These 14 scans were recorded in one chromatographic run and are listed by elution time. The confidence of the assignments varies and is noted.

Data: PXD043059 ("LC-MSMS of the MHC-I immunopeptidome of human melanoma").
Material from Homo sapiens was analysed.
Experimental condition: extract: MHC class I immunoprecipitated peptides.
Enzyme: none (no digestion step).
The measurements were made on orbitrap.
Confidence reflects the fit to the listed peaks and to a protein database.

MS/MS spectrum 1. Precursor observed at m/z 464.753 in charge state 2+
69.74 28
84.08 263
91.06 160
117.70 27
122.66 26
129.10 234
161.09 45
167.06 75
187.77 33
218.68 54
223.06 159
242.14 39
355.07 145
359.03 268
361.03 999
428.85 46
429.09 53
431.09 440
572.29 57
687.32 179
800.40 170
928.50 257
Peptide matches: unknown

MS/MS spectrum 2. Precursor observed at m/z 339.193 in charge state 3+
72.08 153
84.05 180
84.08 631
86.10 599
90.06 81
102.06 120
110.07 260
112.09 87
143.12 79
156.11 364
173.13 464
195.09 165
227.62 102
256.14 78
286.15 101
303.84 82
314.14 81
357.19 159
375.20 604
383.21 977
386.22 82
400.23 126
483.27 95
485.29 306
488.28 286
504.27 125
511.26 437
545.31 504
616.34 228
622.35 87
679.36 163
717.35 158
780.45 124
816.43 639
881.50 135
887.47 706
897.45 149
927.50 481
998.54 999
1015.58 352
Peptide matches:
1) KRDAGIREA [near certain, 98%]
Bonds covered: 6 of 8
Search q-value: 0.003
Order not fixed by the main ion series: R2-D3, R7-E8
Explained peaks:
E-H2O immonium 84.05
K-NH3 immonium 84.08
L/I immonium 86.10
y1 90.06
E immonium 102.06
R-NH3 immonium 112.09
b4-NH3^2 227.62
b5-NH3^2 256.14
int(RE) 286.15
y3-H2O 357.19
y3 375.20
b3-NH3 383.21
b3 400.23
y4 488.28
b5-NH3 511.26
y5 545.31
y6 616.34
b7-NH3 780.45
y8 887.47

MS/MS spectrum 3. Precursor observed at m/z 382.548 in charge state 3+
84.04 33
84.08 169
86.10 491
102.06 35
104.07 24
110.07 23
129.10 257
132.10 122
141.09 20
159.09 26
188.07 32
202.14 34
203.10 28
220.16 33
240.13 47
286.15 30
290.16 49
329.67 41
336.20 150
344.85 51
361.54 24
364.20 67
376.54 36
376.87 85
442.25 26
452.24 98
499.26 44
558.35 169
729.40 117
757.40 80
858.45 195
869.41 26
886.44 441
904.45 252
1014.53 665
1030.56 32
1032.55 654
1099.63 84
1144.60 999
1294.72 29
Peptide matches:
1) RERESVEKI [very likely, 95%]
Bonds covered: 6 of 8
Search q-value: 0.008
Order not fixed by the main ion series: R1-E2, E4-S5
Explained peaks:
E-H2O immonium 84.04
K-NH3 immonium 84.08
L/I immonium 86.10
E immonium 102.06
y1 132.10
b2 286.15
b5^2 329.67
precursor-H2O^3 376.54
precursor-NH3^3 376.87
b3 442.25
b8-NH3^2 499.26
b6 757.40
a7 858.45
b7-NH3 869.41
b7 886.44
b8 1014.53

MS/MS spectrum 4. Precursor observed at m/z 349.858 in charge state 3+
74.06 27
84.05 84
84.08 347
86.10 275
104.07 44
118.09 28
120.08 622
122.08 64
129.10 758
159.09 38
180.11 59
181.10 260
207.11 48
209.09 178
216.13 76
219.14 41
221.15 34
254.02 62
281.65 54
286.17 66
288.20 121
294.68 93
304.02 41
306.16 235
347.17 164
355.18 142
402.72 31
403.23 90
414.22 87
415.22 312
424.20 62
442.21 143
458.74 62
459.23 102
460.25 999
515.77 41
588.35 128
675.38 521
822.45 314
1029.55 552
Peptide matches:
1) QPFSKGDRL [near certain, 99%]
Bonds covered: 7 of 8
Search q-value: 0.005
Order not fixed by the main ion series: Q1-P2
Explained peaks:
Q-NH3 immonium 84.05
K-NH3 immonium 84.08
L/I immonium 86.10
F immonium 120.08
b2-NH3 209.09
int(SK) 216.13
y5-NH3^2 286.17
y2 288.20
y5^2 294.68
b3-H2O 355.18
y7-H2O^2 402.72
y3 403.23
b4-H2O 442.21
b8^2 458.74
y4 460.25
y5 588.35
y6 675.38
y7 822.45

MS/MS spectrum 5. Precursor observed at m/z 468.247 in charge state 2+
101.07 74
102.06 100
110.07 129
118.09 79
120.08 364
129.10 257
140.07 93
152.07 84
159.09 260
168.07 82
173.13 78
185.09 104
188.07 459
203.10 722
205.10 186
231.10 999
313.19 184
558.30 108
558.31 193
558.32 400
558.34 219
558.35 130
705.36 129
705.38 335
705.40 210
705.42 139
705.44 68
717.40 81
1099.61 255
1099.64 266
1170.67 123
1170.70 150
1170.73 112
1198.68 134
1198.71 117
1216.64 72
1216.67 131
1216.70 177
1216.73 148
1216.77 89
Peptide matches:
1) TEFPSKQV [toss-up, 55%]
Explained peaks:
Q immonium 101.07
E immonium 102.06
y1 118.09
F immonium 120.08
a2 203.10
b2 231.10
int(PSK) 313.19
y5 558.32
y6 705.38

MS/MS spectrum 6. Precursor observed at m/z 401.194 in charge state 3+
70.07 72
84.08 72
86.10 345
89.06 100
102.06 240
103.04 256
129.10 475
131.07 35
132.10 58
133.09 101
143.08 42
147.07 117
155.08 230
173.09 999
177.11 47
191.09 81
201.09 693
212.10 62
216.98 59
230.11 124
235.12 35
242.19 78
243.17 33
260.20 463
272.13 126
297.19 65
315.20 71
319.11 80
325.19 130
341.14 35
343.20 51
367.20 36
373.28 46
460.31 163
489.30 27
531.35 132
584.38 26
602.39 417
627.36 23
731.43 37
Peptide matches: not identified

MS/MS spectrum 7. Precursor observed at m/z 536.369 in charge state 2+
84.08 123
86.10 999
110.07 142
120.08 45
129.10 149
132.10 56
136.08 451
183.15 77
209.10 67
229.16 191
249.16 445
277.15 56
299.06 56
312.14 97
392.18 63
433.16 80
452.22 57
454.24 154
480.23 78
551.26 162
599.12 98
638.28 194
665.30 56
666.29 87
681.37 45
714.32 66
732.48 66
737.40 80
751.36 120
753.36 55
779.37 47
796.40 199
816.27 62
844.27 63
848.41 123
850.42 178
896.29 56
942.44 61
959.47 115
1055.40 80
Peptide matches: no confident match

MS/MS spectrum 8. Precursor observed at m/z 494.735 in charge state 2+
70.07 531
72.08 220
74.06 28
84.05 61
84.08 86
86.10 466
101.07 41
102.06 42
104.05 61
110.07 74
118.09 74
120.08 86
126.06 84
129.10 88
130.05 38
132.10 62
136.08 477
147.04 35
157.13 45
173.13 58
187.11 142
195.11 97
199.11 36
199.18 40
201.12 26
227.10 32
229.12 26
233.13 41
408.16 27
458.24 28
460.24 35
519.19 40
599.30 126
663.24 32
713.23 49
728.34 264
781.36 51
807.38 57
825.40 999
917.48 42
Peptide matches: no reliable match

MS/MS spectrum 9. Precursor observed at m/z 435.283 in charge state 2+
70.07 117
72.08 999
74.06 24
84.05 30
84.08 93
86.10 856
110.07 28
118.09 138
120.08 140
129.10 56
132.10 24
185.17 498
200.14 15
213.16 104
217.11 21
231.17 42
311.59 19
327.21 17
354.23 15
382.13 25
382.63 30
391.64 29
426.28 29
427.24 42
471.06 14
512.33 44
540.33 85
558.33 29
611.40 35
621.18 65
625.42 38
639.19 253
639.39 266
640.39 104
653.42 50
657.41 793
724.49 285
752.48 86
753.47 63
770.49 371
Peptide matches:
1) VLGRVNLV [very likely, 85%]
Bonds covered: 5 of 7
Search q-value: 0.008
Order not fixed by the main ion series: G3-R4, V5-N6
Explained peaks:
V immonium 72.08
L/I immonium 86.10
y1 118.09
a2 185.17
b2 213.16
y2 231.17
b4 426.28
int(GRVN) 427.24
a6 611.40
b6 639.39
y6-NH3 640.39
y6 657.41
a7 724.49
b7 752.48
y7-NH3 753.47
y7 770.49

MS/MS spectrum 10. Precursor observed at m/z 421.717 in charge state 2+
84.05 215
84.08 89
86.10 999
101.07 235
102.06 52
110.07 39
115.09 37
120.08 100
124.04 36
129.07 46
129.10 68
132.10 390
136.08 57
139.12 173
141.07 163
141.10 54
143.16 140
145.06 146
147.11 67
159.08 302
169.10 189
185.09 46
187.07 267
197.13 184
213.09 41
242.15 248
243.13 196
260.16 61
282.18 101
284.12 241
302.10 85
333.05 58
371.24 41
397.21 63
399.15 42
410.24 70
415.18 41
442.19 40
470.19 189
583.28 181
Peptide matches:
1) GEDPALQI [very likely, 95%]
Bonds covered: 6 of 7
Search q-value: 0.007
Order not fixed by the main ion series: G1-E2
Explained peaks:
E-H2O immonium 84.05
L/I immonium 86.10
Q immonium 101.07
E immonium 102.06
y1 132.10
int(PA-CO) 141.10
a2 159.08
int(PA) 169.10
int(DP-CO) 185.09
b2 187.07
int(DP) 213.09
y2-H2O 242.15
y2-NH3 243.13
y2 260.16
int(PAL) 282.18
int(DPA) 284.12
b3 302.10
b4 399.15
int(PALQ) 410.24
a5 442.19
b5 470.19
b6 583.28

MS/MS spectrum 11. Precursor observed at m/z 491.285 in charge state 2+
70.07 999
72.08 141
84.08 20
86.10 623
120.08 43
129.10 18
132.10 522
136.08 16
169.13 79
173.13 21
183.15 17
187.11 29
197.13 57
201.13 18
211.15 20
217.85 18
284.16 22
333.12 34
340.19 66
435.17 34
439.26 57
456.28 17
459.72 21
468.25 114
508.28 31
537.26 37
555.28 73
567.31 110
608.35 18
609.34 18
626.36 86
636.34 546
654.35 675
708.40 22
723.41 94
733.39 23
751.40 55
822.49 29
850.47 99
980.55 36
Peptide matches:
1) VPLEQSPVL [very likely, 90%]
Bonds covered: 6 of 8
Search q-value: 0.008
Order not fixed by the main ion series: V1-P2, L3-E4
Explained peaks:
P immonium 70.07
V immonium 72.08
L/I immonium 86.10
y1 132.10
a2 169.13
int(PL-CO) 183.15
b2 197.13
int(PL) 211.15
int(SPV) 284.16
int(PLE) 340.19
b4 439.26
int(PLEQ) 468.25
int(PLEQS) 555.28
b5 567.31
a6 626.36
b6-H2O 636.34
b6 654.35
b7-H2O 733.39
b7 751.40
b8 850.47

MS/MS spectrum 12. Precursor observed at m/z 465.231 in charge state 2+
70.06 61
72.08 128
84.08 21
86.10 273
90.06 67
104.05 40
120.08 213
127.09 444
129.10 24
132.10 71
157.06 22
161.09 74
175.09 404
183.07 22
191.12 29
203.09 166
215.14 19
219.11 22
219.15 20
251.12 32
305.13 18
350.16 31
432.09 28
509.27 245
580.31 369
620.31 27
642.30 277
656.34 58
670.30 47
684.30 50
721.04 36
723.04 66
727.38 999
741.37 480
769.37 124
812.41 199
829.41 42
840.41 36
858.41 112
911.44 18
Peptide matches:
1) AMFDHIPV [toss-up, 60%]
Explained peaks:
P immonium 70.06
V immonium 72.08
L/I immonium 86.10
M immonium 104.05
F immonium 120.08
a2 175.09
b2 203.09
y2 215.14
b3 350.16
y5 580.31
y6 727.38
y7-H2O 840.41
y7 858.41

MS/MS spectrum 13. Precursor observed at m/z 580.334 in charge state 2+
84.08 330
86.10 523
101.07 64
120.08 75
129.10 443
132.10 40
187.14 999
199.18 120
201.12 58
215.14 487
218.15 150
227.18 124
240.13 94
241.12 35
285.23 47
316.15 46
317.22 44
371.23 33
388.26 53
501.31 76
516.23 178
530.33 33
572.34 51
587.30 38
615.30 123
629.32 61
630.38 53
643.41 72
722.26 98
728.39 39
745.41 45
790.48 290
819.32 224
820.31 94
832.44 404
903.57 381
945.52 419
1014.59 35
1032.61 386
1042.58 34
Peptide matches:
1) TLISDIEAVKA [near certain, 99%]
Bonds covered: 7 of 10
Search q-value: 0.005
Order not fixed by the main ion series: T1-L2, I6-E7, K10-A11
Explained peaks:
K-NH3 immonium 84.08
L/I immonium 86.10
a2 187.14
int(LI-CO) 199.18
y2-NH3 201.12
b2 215.14
y2 218.15
int(LI) 227.18
int(ISD) 316.15
y3 317.22
y4-NH3 371.23
y4 388.26
y6 630.38
y7-NH3 728.39
y7 745.41
y8 832.44
y9 945.52
Further peaks fit a co-eluting peptide: KEIFLRELI/2 at m/z 580.86, with y1 132.10, y4 530.33, y5 643.41, y6 790.48, y7 903.57, y8 1032.61

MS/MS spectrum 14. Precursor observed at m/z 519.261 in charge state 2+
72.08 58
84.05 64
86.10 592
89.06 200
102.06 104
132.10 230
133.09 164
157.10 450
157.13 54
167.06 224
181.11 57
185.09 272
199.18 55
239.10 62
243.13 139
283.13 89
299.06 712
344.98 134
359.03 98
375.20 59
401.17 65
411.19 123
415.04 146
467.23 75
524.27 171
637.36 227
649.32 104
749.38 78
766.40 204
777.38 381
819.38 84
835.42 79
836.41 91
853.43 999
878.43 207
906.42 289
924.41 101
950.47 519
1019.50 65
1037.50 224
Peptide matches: unknown